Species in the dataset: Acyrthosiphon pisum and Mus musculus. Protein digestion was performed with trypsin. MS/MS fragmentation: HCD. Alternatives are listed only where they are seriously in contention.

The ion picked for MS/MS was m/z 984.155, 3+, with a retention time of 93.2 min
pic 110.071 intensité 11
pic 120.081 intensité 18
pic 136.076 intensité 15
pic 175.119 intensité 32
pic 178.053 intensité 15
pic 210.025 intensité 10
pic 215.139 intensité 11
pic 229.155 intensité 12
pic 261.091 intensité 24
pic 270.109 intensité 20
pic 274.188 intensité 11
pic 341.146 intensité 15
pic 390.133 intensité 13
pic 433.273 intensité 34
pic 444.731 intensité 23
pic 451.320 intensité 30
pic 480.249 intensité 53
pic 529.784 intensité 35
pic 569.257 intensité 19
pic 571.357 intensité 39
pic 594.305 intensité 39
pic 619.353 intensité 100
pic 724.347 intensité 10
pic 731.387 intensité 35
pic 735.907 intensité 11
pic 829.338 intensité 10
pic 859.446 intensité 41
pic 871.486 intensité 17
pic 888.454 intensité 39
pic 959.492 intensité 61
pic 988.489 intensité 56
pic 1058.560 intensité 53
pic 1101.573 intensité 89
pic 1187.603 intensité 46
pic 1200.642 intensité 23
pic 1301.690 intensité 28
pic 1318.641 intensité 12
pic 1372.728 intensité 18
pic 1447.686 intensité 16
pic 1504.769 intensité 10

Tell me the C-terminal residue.
Residue: arginine (R).

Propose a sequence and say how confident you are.
[TMTpro]-QWPGDAVEMEMATVLEQC[Carbamidomethyl]PSIVR (firm)

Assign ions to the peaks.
{"619.353": "b2", "1101.573": "y9", "959.492": "b6", "988.489": "y8", "1058.560": "b7", "1187.603": "b8", "859.446": "y7", "888.454": "b5", "571.357": "y5", "731.387": "y6", "433.273": "b1", "175.119": "y1", "1301.690": "y11", "261.091": "int(EM)", "1200.642": "y10", "270.109": "int(PGD)", "569.257": "int(PGDAVE)", "1372.728": "y12", "1447.686": "b10", "341.146": "int(PGDA)", "390.133": "int(EME)", "1318.641": "b9", "274.188": "y2"}

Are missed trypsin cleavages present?
None were missed.

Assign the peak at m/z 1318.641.
For m/z 1318.641, the assignment is b9: the first 9 residues (QWPGDAVEM), charge 1+.

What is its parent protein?
Tropomodulin-4 (Tmod4, Q9JLH8, Mus musculus), residues 292 to 314.